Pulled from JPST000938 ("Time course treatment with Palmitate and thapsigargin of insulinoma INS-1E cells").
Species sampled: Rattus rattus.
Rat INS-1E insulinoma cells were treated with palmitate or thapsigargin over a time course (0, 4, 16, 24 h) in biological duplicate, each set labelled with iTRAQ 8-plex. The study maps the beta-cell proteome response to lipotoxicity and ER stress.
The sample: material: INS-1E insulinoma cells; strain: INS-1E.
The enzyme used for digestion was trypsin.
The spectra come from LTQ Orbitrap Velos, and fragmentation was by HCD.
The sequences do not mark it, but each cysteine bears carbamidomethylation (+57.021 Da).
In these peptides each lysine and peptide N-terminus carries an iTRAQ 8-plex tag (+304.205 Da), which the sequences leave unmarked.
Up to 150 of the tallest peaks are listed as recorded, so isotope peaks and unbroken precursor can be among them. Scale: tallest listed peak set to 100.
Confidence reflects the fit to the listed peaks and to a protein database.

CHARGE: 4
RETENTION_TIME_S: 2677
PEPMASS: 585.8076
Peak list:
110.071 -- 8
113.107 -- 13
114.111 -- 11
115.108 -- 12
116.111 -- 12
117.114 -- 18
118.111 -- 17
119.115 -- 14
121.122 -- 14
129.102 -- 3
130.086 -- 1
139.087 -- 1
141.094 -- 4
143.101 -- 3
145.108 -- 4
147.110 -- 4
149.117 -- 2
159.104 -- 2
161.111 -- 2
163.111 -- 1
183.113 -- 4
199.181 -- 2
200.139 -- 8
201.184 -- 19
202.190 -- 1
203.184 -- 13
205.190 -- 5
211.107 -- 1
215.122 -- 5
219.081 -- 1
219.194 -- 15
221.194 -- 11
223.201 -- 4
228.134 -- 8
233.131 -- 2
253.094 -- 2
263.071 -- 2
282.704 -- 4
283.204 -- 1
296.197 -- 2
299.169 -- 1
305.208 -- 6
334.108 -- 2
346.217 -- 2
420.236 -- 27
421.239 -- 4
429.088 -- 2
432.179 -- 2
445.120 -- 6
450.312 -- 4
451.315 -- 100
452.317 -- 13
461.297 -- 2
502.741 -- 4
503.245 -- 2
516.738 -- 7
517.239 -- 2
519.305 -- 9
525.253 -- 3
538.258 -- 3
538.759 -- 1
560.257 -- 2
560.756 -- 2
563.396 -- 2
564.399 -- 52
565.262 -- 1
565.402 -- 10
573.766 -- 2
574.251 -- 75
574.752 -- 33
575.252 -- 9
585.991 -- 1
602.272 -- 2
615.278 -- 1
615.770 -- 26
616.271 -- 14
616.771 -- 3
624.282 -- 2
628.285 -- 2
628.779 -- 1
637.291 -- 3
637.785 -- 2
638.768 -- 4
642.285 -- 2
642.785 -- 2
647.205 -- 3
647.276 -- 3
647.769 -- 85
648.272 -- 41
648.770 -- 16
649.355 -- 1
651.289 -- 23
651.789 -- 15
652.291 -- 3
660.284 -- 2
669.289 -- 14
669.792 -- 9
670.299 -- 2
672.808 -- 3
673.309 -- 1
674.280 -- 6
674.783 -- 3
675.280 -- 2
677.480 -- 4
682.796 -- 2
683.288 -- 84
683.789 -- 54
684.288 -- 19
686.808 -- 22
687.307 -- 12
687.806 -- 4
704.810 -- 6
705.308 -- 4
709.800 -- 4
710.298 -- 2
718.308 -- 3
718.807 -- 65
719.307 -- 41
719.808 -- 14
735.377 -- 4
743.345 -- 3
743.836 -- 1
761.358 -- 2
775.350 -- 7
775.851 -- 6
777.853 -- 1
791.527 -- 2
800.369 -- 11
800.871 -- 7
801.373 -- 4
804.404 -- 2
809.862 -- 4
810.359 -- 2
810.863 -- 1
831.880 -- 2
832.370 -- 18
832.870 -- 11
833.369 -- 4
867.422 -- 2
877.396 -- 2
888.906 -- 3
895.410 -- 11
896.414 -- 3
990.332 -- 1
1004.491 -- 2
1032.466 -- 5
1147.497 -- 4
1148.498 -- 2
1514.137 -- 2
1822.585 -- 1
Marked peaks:
110.071 imm. H
113.107 reporter
114.111 reporter
115.108 reporter
116.111 reporter
117.114 reporter
118.111 reporter
119.115 reporter
121.122 reporter
200.139 int LN-CO
219.081 int M(+15.99)A
228.134 int LN
253.094 int HD
263.071 int DM(+15.99)
282.704 y2++
283.204 y2++ M+1
299.169 int ALN
305.208 tag ion
334.108 int DM(+15.99)A
420.236 b1
421.239 b1 M+1
451.315 y1
452.317 y1 M+1
516.738 b6++
517.239 b6++ M+1
519.305 b2
564.399 y2
565.402 y2 M+1
574.251 b7++
574.752 b7++ M+1
575.252 b7++ M+2
638.768 b8-H2O++
647.769 b8++
648.272 b8++ M+1
648.770 b8++ M+2
674.280 b9-H2O++
674.783 b9-H2O++ M+1
675.280 b9-H2O++ M+2
677.480 y3
683.288 b9++
683.789 b9++ M+1
684.288 b9++ M+2
709.800 b10-H2O++
710.298 b10-H2O++ M+1
718.807 b10++
719.307 b10++ M+1
719.808 b10++ M+2
735.377 b4
775.350 b11++
775.851 b11++ M+1
791.527 y4
832.370 b12++
832.870 b12++ M+1
833.369 b12++ M+2
867.422 a5
877.396 b5-H2O
888.906 b13++
895.410 b5
896.414 b5 M+1
1032.466 b6
1147.497 b7
1148.498 b7 M+1
Ranked matches:
- DVESCHDM(+15.99)AALNILK (prob. 0.99)
Molecular formula: C85[13C]14H166N26[15N]2O32S2
Theoretical neutral mass: 2339.2075 Da
Error: -2.6 ppm
Explained intensity: 72%
Cleavages seen: 13 of 14
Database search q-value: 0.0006
From protein: Double-stranded RNA-binding protein Staufen homolog 1 (Stau1, Q66HP4)
Residues: 514-528
Neutral mass: 2339.201 Da
Residues the ladder does not order: E3-S4